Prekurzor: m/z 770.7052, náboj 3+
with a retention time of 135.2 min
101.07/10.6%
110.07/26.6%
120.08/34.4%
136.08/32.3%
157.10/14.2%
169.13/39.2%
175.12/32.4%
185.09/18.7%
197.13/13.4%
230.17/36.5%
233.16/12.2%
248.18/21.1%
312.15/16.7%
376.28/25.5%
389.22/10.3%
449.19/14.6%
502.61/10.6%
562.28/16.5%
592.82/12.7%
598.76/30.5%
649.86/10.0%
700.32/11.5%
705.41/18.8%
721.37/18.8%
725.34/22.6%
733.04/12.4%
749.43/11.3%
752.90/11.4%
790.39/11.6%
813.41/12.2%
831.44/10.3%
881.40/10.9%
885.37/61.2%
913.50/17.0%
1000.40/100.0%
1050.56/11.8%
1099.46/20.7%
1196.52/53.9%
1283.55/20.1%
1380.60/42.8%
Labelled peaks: y1 = 175.12, y3 = 449.19, y4 = 562.28, y5 = 725.34, y6 = 885.37, y7 = 1000.40, y8 = 1099.46, y9 = 1196.52, y9++ = 598.76, y10 = 1283.55, y11 = 1380.60, b3 = 389.22, a2 = 233.16, internal PS-CO = 157.10, internal VP-CO = 169.13, internal PS = 185.09, internal VP = 197.13, internal PVD = 312.15, imm. Q = 101.07, imm. F = 120.08, imm. Y = 136.08
Putative peptide: FLQNSLGAVPSPVDC(cam)YLC(cam)NR
How sure: near certain
Other possibilities: n/a
PTMs: carbamidomethylation on C15 and carbamidomethylation on C18 | Formula: C100H156N28O31S2 | Protein match: Cystathionine gamma-lyase (CTH, A0ABI7Y2U1) | Precursor neutral mass: 2309.094 Da | Residues whose order the peaks leave open: F1-Q3, N4-V9, C18-N19

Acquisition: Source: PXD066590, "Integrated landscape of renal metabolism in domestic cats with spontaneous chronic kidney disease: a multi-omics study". Material from Felis catus was analysed. The sample: material: kidney cortex. For digestion, trypsin was used. Acquisition was done on Orbitrap Fusion Lumos.